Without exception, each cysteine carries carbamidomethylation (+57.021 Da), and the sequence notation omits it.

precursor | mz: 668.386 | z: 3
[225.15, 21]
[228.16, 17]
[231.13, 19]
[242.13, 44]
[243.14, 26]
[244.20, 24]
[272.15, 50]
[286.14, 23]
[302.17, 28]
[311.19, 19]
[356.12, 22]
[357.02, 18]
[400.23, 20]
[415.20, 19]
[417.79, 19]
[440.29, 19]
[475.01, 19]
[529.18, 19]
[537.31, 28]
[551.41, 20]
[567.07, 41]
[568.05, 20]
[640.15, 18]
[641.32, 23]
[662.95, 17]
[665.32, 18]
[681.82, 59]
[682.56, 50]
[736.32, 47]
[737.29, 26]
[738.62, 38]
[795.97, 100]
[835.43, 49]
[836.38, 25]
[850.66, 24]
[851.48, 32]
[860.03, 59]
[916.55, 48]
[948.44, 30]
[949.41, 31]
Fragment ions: y2 +PR 272.15, y3 +K 400.23, y4 +H 537.31, y5 +Q 665.32, y6 +A 736.32, y7 +V 835.43, y8 +I 948.44, y8++ 475.01, y10++ +AL 567.07, y12++ +TE 681.82, y13++ +I 738.62, b3 +TAL 286.14, b6 +QNI 641.32, y15-H2O++ 850.66, y6 iso1 737.29, y7 iso1 836.38
Leading candidate: TALQNITEALIVAQHKPR
Conf.: 99%
Competing matches: none
Mods: none
Chemical formula: C88H151N27O26
Calculated monoisotopic mass: 2002.1324 Da
Explained intensity: 42%
Bond coverage: 11 of 17
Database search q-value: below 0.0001
Source protein: Probable amino-acid import ATP-binding protein YxeO (yxeO, P54954)
Observed mass: 2002.136 Da

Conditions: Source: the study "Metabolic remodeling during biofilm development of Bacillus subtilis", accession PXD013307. Taxon: Bacillus subtilis subsp. subtilis NCIB 3610 = ATCC 6051 = DSM 10. The sample: strain: NCIB 3610; material: pellicle biofilm cells; time: 32 h. The protease used was trypsin. MS/MS fragmentation: HCD. Fragment tolerance: 0.5 m/z.